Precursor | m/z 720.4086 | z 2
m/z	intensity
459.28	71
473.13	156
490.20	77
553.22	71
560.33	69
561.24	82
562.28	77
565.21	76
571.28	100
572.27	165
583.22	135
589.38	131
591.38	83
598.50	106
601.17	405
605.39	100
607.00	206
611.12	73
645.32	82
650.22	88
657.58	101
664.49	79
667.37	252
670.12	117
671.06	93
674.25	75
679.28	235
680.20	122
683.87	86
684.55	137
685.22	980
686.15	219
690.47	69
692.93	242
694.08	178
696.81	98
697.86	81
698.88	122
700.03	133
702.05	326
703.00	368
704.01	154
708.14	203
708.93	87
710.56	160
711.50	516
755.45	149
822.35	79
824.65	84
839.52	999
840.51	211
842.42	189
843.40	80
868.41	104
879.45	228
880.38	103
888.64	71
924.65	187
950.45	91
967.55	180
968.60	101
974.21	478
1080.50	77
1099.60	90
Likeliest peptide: TEELQPAVLNVVK
Confidence in the match: 0.99
Other candidates: none
Mods: none
Elemental formula: C64H110N16O21
Calculated mass: 1438.8031 Da
Explained intensity: 31%
Backbone bonds with an ion: 6 of 12
Assigned peaks:
459.28	71	y4
473.13	156	b4
490.20	77	none
553.22	71	none
560.33	69	none
561.24	82	none
562.28	77	none
565.21	76	none
571.28	100	none
572.27	165	y5
583.22	135	b5-H2O
589.38	131	none
591.38	83	none
598.50	106	none
601.17	405	b5
605.39	100	y11²⁺
607.00	206	none
611.12	73	none
645.32	82	none
650.22	88	none
657.58	101	none
664.49	79	none
667.37	252	none
670.12	117	none
671.06	93	none
674.25	75	none
679.28	235	none
680.20	122	none
683.87	86	none
684.55	137	none
685.22	980	none
686.15	219	none
690.47	69	none
692.93	242	none
694.08	178	none
696.81	98	none
697.86	81	none
698.88	122	none
700.03	133	none
702.05	326	none
703.00	368	none
704.01	154	none
708.14	203	none
708.93	87	none
710.56	160	none
711.50	516	precursor-H2O²⁺
755.45	149	none
822.35	79	y8-NH3
824.65	84	none
839.52	999	y8
840.51	211	y8+i
842.42	189	none
843.40	80	none
868.41	104	b8
879.45	228	none
880.38	103	none
888.64	71	none
924.65	187	none
950.45	91	y9-NH3
967.55	180	y9
968.60	101	y9+i
974.21	478	none
1080.50	77	y10
1099.60	90	none

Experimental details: The protein sample was treated with trypsin for digestion. Peptide fragmentation: CID. The fragment scans are low resolution (about ±0.5 m/z).